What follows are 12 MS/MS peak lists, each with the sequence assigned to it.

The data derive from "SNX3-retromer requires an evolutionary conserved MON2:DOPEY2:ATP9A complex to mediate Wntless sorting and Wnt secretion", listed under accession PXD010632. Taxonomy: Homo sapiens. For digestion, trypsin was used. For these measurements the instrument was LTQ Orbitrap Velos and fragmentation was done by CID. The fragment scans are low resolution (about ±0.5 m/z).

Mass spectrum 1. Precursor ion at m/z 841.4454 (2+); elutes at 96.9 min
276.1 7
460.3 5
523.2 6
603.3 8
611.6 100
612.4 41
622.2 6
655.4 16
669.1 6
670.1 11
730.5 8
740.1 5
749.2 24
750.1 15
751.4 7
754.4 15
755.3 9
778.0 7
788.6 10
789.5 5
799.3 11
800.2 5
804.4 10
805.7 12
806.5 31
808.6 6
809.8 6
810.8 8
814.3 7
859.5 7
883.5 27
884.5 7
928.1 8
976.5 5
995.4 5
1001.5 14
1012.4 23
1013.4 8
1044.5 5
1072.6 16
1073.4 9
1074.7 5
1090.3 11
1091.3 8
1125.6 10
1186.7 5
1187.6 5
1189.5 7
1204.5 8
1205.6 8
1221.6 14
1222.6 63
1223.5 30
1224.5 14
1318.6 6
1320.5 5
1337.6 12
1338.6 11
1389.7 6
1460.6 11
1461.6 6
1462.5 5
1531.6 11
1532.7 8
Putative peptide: ALC[Carbamidomethyl]DPLEEVR[Label:13C(6)]EAAAK[Label:2H(4)]
Confidence in the match: secure
Peaks accounted for:
276.1 y3-17
611.6 y11^2
655.4 y6
749.2 y13^2
754.4 y7
755.3 y7 13C
799.3 b7
800.2 b7 13C
805.7 y14^2
883.5 y8
884.5 y8 13C
995.4 y9-17
1012.4 y9
1013.4 y9 13C
1125.6 y10
1189.5 b10
1205.6 y11-17
1222.6 y11
1223.5 y11 13C
1318.6 b11
1337.6 y12
1338.6 y12 13C
1389.7 b12
1460.6 b13
1461.6 b13 13C
1531.6 b14
1532.7 b14 13C

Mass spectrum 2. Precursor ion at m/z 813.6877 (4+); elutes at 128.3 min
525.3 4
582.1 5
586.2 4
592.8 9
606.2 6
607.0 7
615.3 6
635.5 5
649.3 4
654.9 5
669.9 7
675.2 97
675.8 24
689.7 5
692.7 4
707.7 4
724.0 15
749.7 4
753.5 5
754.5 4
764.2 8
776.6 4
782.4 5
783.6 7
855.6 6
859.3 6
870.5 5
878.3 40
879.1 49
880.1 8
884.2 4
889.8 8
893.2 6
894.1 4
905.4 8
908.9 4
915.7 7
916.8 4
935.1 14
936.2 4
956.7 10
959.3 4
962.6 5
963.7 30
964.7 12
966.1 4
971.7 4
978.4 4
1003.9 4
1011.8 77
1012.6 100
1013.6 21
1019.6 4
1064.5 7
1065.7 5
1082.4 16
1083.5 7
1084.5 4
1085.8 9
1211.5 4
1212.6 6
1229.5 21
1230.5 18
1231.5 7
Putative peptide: EAALHIFWNFPGIFGNQQQHYLDVIK[Label:2H(4)]R[Label:13C(6)]
Confidence in the match: secure
Peaks accounted for:
525.3 y4
675.2 y17^3
753.5 y6
782.4 b7
878.3 y14^2
935.1 y15^2
956.7 y23^3
963.7 y16^2
1011.8 y17^2
1064.5 b9-18
1065.7 b9-18 13C
1082.4 b9
1083.5 b9 13C
1085.8 y18^2
1212.6 b10-17
1229.5 b10
1230.5 b10 13C

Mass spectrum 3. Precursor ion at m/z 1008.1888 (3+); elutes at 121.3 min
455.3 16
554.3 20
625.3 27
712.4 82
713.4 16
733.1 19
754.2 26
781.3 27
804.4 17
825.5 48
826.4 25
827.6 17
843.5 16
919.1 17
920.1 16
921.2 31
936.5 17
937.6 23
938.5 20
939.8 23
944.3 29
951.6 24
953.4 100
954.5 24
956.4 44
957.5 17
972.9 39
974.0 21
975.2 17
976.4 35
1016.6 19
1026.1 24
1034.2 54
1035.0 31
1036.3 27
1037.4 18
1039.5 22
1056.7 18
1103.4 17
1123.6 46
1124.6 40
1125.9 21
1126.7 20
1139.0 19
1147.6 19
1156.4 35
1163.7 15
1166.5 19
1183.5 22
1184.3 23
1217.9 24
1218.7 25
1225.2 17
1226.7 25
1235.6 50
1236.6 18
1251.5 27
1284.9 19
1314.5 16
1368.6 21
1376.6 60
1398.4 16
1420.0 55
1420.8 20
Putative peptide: VQNTSLEAIVQNASSDNQGIQLSAVQAAR[Label:13C(6)15N(4)]
Confidence in the match: secure
Peaks accounted for:
455.3 y4
554.3 y5
625.3 y6
712.4 y7
713.4 y7 13C
825.5 y8
826.4 y8 13C
843.5 b8
953.4 y9
954.5 y9 13C
956.4 b9
957.5 b9 13C
1034.2 y20^2
1123.6 y11
1124.6 y11 13C
1156.4 b22^2
1183.5 b11
1235.6 b24^2
1284.9 b25^2
1368.6 b13
1398.4 y27^2
1420.0 b28^2

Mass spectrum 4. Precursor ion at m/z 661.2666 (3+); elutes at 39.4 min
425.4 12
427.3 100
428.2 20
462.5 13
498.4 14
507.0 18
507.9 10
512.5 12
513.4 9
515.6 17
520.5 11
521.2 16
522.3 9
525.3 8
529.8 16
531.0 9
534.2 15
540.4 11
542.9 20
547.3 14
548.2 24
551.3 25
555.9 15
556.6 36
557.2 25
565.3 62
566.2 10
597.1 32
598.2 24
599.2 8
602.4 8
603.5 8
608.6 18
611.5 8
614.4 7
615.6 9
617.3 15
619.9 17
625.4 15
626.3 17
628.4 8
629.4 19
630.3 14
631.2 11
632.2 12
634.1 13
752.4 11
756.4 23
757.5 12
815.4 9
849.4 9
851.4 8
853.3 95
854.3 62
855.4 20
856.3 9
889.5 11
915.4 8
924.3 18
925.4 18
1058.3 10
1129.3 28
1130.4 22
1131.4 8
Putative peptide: NC[Carbamidomethyl]HC[Carbamidomethyl]ENGWAPPNC[Carbamidomethyl]ETK[Label:13C(6)15N(2)]
Confidence in the match: probable
Peaks accounted for:
427.3 y7^2
529.8 b8^2
555.9 y9^2
556.6 b9-18^2 or b9-17^2
565.3 b9^2
756.4 y6
757.5 y6 13C
853.3 y7
924.3 y8
1058.3 b8
1129.3 b9
1130.4 b9 13C

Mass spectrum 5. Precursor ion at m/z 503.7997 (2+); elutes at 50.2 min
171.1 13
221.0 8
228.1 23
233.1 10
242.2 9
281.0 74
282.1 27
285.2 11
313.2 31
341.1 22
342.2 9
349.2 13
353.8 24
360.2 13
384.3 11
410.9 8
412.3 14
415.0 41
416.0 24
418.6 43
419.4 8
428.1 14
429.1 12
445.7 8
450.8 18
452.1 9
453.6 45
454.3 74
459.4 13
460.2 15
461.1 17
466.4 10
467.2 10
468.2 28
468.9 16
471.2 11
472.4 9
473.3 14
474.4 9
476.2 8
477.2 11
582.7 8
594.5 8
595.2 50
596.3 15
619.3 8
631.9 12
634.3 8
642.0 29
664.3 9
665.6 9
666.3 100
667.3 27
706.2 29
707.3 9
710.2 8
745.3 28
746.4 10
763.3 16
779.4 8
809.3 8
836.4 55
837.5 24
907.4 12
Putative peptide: VAGLAVFHGK[Label:13C(6)15N(2)]
Confidence in the match: secure
Peaks accounted for:
171.1 b2
228.1 b3
341.1 b4
349.2 y3
418.6 y8^2
454.3 y9^2
595.2 y5
596.3 y5 13C
666.3 y6
667.3 y6 13C
779.4 y7
836.4 y8
837.5 y8 13C
907.4 y9

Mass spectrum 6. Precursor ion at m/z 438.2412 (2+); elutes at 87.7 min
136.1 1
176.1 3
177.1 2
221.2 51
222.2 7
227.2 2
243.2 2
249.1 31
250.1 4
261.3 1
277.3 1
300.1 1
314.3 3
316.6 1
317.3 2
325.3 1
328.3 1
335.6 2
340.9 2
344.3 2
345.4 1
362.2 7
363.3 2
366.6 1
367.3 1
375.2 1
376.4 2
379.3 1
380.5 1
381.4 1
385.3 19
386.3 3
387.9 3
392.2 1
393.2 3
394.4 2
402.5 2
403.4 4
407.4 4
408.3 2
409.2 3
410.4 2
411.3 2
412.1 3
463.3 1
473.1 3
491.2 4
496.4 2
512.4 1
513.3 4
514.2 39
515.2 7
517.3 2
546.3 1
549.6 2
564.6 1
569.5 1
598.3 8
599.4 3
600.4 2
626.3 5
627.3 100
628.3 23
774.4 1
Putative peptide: TFLEGFR[Label:13C(6)]
Confidence in the match: secure
Peaks accounted for:
221.2 a2
249.1 b2
314.3 y5^2
362.2 b3
363.3 b3 13C
385.3 y3
386.3 y3 13C
491.2 b4
514.2 y4
515.2 y4 13C
627.3 y5
628.3 y5 13C

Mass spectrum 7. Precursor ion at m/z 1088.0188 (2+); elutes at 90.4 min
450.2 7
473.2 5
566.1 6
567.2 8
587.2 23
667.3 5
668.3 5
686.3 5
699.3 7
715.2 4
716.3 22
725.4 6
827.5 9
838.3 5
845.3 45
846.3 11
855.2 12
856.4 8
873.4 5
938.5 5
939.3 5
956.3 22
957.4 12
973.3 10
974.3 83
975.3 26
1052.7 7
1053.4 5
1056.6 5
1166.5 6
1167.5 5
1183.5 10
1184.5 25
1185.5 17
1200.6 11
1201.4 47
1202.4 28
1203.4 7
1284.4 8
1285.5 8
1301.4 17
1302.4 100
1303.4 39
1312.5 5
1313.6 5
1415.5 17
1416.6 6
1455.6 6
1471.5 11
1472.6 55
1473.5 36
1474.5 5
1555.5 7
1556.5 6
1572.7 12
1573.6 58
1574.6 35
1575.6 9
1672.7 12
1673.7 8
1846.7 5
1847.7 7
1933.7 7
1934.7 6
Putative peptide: QLSSSVTGLTNIEEENC[Carbamidomethyl]QR[Label:13C(6)15N(4)]
Confidence in the match: secure
Peaks accounted for:
473.2 y3
587.2 y4
686.3 b7-17
716.3 y5
845.3 y6
846.3 y6 13C
855.2 b9-18
873.4 b9
956.3 y7-18 or b10-18
974.3 y7
975.3 y7 13C
1183.5 b12-18
1184.5 b12-17
1185.5 b12-17 13C
1201.4 y9
1202.4 y9 13C
1284.4 y10-18
1285.5 y10-17
1302.4 y10
1303.4 y10 13C
1312.5 b13-18
1415.5 y11
1416.6 y11 13C
1455.6 y12-17
1472.6 y12
1473.5 y12 13C
1555.5 y13-18
1573.6 y13
1574.6 y13 13C
1672.7 y14
1673.7 y14 13C
1846.7 y16
1933.7 y17
1934.7 y17 13C

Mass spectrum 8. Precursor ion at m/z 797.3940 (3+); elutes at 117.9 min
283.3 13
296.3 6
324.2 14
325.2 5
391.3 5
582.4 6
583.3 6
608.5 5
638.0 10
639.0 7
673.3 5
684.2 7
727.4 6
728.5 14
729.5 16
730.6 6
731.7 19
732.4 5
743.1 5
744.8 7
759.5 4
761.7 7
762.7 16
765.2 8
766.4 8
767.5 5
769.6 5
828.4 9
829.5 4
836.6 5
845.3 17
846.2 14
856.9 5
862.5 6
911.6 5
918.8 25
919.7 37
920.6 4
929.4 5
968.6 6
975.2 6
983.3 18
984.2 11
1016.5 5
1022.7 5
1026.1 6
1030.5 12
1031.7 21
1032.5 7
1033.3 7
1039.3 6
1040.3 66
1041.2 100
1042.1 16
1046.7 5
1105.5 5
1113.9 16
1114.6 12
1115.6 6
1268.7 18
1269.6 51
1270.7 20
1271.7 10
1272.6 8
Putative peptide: YFNEFLDGELK[Label:2H(4)]SDVFTNSEK[Label:2H(4)]
Confidence in the match: secure
Peaks accounted for:
283.3 a2
582.4 y5
673.3 a5
729.5 y6
730.6 y6 13C
731.7 y13^2
828.4 y7
829.5 y7 13C
845.3 y15^2
918.8 y16^2
929.4 b7
983.3 y17^2
1030.5 y9
1031.7 y18-18^2
1040.3 y18^2
1113.9 y19^2

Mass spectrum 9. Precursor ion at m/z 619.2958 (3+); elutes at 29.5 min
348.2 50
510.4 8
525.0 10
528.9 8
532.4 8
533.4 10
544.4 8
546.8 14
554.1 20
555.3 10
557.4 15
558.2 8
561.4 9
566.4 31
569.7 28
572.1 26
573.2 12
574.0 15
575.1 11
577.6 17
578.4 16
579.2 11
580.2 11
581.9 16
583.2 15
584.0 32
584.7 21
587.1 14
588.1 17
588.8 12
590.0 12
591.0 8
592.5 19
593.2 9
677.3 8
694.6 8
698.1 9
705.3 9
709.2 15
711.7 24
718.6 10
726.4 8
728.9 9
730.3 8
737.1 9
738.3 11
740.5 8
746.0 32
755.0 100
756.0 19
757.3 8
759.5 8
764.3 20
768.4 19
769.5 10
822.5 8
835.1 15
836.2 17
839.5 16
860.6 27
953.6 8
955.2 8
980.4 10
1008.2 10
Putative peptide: K[Label:13C(6)15N(2)]PSTSGQNFHSDVDYR[Label:13C(6)15N(4)]
Confidence in the match: secure
Peaks accounted for:
348.2 y2
525.0 y8^2
544.4 y4-18
546.8 b10^2
566.4 b6
746.0 b14-18^2
755.0 b14^2
764.3 y6
768.4 y13^2
860.6 y15^2

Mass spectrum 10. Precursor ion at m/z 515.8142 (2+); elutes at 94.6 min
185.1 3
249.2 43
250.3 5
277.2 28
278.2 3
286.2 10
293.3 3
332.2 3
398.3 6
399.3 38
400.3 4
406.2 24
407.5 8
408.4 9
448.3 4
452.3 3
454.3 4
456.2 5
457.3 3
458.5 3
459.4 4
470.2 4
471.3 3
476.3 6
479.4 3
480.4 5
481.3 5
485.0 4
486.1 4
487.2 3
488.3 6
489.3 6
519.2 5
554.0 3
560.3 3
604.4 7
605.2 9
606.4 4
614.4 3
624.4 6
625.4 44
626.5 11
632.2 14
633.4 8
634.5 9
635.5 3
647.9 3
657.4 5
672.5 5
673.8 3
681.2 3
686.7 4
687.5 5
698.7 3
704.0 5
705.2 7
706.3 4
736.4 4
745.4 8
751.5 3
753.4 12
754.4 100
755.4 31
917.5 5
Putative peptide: LYELIITR[Label:13C(6)15N(4)]
Confidence in the match: secure
Peaks accounted for:
185.1 y1
249.2 a2
277.2 b2
286.2 y2
399.3 y3
400.3 y3 13C
406.2 b3
519.2 b4
604.4 a5
614.4 b5-18
625.4 y5
626.5 y5 13C
736.4 y6-18
745.4 b6
754.4 y6
755.4 y6 13C
917.5 y7

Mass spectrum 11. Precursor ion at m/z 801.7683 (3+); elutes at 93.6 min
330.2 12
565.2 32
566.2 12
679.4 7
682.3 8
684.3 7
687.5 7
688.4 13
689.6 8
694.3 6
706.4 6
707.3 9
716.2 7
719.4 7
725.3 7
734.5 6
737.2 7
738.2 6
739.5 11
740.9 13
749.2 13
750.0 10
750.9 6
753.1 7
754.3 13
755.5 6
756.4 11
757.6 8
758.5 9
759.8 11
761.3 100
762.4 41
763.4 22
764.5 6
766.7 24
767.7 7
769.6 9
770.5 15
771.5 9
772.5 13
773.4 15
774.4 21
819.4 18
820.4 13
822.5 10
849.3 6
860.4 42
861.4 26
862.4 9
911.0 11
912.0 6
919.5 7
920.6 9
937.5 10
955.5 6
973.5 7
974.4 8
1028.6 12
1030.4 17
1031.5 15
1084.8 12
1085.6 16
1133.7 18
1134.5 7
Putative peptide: HPLTQELK[Label:13C(6)15N(2)]EC[Carbamidomethyl]EGIVPVPLAEK[Label:13C(6)15N(2)]
Confidence in the match: secure
Peaks accounted for:
565.2 y5
566.2 y5 13C
687.5 b11^2
706.4 b6
761.3 y7
762.4 y7 13C
772.5 b13^2
819.4 b7
849.3 y15^2
860.4 y8
861.4 y8 13C
911.0 b16-18^2
937.5 b8-18
973.5 y9
1028.6 y18^2
1030.4 y10
1133.7 y20^2

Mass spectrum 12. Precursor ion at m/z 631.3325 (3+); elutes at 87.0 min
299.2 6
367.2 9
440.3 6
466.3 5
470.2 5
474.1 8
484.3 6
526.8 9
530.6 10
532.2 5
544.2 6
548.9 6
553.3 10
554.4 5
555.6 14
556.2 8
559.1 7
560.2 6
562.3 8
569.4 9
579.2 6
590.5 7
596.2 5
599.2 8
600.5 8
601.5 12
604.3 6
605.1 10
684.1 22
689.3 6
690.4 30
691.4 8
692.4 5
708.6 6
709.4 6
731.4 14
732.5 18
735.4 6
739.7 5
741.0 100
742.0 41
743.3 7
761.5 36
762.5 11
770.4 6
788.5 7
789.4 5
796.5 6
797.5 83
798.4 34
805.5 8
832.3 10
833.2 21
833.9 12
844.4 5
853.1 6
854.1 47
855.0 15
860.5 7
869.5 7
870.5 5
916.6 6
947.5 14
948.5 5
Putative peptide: ANLLNNEAHAITM[Oxidation]QVTK[Label:13C(6)15N(2)]
Confidence in the match: secure
Peaks accounted for:
299.2 b3
466.3 y4-17
526.8 y9^2
553.3 y10-18^2
562.3 y10^2
684.1 y12^2
731.4 y6
741.0 y13^2
797.5 y14^2
844.4 y7
854.1 y15^2
869.5 b16^2